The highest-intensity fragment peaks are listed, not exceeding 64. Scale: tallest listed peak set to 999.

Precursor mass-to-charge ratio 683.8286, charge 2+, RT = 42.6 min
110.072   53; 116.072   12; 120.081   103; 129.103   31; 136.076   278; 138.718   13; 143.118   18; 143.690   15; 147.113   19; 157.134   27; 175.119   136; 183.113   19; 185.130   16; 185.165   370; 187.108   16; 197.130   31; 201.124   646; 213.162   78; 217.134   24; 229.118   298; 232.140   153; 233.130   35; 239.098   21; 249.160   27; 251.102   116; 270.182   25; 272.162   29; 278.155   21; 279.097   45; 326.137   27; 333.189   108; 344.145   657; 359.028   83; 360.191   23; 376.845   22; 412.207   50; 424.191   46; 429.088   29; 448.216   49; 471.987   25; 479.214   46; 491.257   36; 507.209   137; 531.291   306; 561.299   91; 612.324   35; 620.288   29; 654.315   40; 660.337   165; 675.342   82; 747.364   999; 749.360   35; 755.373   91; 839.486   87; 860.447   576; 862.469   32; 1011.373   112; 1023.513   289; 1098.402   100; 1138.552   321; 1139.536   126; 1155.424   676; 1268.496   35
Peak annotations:
175.119: y1 +R
232.140: y2 +G
531.291: y5 +GLE
660.337: y6 +E
747.364: y7 +S
860.447: y8 +L
1023.513: y9 +Y
1138.552: y10 +D
229.118: b2 +DL
344.145: b3 +D
507.209: b4 +Y
620.288: b5 +L
326.137: b3-H2O
201.124: a2
479.214: a4
251.102: int. DY-CO
279.097: int. DY
136.076: imm Y
Potential peptides:
1. DLDYLSEGLEGR: high, 99%
Modified residues: none
Chemical formula: C58H91N15O23
Error: +1.0 ppm
Bonds covered: 8 of 11
From protein: Oxidative stress-induced growth inhibitor 1 (OSGIN1, Q9UJX0)
Residues: 69-80
Measured neutral mass: 1365.643 Da
Order not fixed by the main ion series: D1-L2, G8-E10

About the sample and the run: The sample analysed here came from Homo sapiens. Ions fragmented via HCD.